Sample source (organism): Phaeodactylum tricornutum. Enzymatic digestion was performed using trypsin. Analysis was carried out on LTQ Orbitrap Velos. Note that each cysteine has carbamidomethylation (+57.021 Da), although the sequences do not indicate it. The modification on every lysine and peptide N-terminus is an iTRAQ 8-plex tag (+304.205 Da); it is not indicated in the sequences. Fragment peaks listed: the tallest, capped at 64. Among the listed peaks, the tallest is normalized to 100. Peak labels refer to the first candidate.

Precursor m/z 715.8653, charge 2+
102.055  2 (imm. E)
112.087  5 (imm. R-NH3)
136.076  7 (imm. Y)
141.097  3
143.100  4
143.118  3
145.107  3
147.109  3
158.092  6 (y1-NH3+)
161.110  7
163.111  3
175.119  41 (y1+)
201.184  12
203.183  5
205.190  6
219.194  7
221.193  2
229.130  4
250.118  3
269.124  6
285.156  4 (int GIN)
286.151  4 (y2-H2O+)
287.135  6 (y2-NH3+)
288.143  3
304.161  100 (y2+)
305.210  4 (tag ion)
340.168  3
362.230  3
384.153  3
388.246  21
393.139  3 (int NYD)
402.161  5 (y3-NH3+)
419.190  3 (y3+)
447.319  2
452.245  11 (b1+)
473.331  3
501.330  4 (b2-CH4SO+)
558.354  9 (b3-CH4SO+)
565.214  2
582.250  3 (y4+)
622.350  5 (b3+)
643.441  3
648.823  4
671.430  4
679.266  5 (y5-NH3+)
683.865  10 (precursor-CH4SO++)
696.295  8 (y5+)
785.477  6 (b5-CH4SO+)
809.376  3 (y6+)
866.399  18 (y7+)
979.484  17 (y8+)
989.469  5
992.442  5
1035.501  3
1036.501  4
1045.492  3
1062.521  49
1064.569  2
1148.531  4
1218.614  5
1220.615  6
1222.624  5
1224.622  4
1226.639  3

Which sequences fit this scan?
M(ox)LGINYDER [0.99]

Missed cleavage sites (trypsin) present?
No missed cleavages.